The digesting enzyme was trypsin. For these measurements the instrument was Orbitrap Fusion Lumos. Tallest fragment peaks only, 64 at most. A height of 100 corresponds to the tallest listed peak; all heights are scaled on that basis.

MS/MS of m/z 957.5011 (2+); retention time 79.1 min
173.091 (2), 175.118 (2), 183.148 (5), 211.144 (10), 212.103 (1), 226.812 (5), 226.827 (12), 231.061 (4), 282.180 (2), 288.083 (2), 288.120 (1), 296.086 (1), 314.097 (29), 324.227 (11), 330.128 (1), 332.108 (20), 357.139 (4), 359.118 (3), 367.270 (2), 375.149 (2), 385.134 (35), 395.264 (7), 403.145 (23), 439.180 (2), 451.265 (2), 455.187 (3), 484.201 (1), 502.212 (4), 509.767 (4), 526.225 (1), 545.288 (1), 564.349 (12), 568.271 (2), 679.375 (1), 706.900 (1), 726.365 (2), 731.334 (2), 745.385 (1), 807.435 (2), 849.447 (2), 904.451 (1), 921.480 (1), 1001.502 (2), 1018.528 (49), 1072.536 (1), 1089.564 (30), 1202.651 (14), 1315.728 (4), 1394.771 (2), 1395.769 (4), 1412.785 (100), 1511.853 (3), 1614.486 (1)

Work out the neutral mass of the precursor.
The m/z less the proton mass (1.00728), all multiplied by 2, is 1912.988 Da.

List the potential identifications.
#1 DDTAVPLLAPNQDIYLR	0.99

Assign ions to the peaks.
175.118 -> y1 | 451.265 -> y3 | 564.349 -> y4 | 679.375 -> y5 | 807.435 -> y6 | 921.480 -> y7 | 1018.528 -> y8 | 509.767 -> y8^2 | 1089.564 -> y9 | 545.288 -> y9^2 | 1202.651 -> y10 | 1315.728 -> y11 | 1412.785 -> y12 | 706.900 -> y12^2 | 1511.853 -> y13 | 231.061 -> b2 | 332.108 -> b3 | 403.145 -> b4 | 502.212 -> b5 | 904.451 -> y7-17 | 1001.502 -> y8-17 | 1072.536 -> y9-17 | 1394.771 -> y12-18 | 1395.769 -> y12-17 | 314.097 -> b3-18 | 385.134 -> b4-18 | 484.201 -> b5-18 | 375.149 -> a4 | 173.091 -> internal TA | 183.148 -> internal PL-28 | 211.144 -> internal PL | 212.103 -> internal PN | 282.180 -> internal LAP | 288.120 -> internal DTA | 324.227 -> internal PLL | 395.264 -> internal PLLA | 455.187 -> internal PNQD | 568.271 -> internal PNQDI | 731.334 -> internal PNQDIY